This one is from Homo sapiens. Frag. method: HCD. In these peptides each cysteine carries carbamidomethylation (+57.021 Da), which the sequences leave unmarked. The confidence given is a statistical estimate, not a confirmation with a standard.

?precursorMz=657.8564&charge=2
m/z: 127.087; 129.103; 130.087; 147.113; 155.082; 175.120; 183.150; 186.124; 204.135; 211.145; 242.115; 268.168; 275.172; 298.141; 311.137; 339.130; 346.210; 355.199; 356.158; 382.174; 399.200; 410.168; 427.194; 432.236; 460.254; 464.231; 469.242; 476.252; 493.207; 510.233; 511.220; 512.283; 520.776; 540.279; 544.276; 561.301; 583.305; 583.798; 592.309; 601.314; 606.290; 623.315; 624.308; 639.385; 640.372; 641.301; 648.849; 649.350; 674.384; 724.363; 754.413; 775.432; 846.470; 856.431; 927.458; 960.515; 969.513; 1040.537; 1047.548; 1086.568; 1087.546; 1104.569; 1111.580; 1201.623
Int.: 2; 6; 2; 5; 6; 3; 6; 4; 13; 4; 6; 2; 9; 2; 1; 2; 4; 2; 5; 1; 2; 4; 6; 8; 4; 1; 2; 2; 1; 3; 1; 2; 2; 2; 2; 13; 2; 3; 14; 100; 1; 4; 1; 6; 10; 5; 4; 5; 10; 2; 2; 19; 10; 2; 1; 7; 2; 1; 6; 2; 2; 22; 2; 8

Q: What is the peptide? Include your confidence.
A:
1. IPGSNATLTNAAGK, very strong, 99%

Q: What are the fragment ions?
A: 127.087 int(PG-CO); 129.103 y1-H2O; 130.087 y1-NH3; 147.113 y1; 155.082 int(PG); 183.150 a2; 186.124 y2-H2O; 204.135 y2; 211.145 b2; 242.115 int(PGS); 268.168 b3; 275.172 y3; 346.210 y4; 355.199 b4; 356.158 int(PGSN); 427.194 int(PGSNA); 460.254 y5; 469.242 b5; 512.283 a6; 540.279 b6; 544.276 y6-NH3; 561.301 y6; 592.309 y13-H2O++; 601.314 y13++; 623.315 b7-H2O; 648.849 parent-H2O++; 649.350 parent-NH3++; 674.384 y7; 754.413 b8; 775.432 y8; 846.470 y9; 960.515 y10; 1040.537 b11; 1047.548 y11; 1086.568 y12-H2O; 1087.546 y12-NH3; 1104.569 y12; 1111.580 b12; 1201.623 y13

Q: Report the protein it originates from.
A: Protocadherin gamma-A1 (PCDHGA1, Q9Y5H4), residues 896 to 909; the same sequence is also encoded elsewhere (other genes: 21).

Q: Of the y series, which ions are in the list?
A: y1, y2, y3, y4, y5, y6, y7, y8, y9, y10, y11, y12 and y13.